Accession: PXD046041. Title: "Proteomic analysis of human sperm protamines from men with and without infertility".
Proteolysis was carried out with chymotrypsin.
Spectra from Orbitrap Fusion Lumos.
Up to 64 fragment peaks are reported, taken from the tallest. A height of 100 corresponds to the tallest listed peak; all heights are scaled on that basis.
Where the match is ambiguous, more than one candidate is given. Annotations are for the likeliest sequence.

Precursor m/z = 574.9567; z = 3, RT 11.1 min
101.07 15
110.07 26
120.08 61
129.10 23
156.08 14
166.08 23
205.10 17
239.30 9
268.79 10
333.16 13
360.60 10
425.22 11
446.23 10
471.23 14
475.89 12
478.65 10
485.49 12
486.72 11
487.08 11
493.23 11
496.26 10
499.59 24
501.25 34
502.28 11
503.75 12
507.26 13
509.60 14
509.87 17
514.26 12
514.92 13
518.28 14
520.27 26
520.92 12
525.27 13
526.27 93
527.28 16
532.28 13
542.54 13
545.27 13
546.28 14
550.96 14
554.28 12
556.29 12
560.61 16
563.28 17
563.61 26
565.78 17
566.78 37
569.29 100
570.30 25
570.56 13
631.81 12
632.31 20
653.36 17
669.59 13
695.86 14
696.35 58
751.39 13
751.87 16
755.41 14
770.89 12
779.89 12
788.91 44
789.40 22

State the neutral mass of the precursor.
1721.848 Da, found by subtracting 1.00728 from the m/z and multiplying the difference by 3.

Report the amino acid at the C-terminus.
Phenylalanine, written F.

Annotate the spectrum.
parent-NH3+++ 569.29
immonium F 120.08
y(9)-H2O++ 501.25
immonium H 110.07
y(1) 166.08
b(2) 205.10
y(10)-NH3++ 565.78
y(6) 653.36
immonium Q 101.07
y(12)++ 695.86
y(5) 525.27
y(13)-NH3++ 751.39
b(3) 333.16
y(5)-H2O 507.26
y(11)++ 631.81
y(14)-NH3++ 779.89
b(14)-NH3++ 770.89
y(8)++ 446.23

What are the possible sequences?
FGQKDQQHTKSKGSF
Estimated confidence: 0.99

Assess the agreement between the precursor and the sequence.
We calculate m/z 574.9568, so the error is -0.2 ppm.

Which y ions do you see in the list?
y1, y5, y6, y8, y11 and y12.

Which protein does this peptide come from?
Semenogelin-2 (SEMG2, Q02383), residues 49 to 63.

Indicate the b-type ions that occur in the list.
b2 and b3.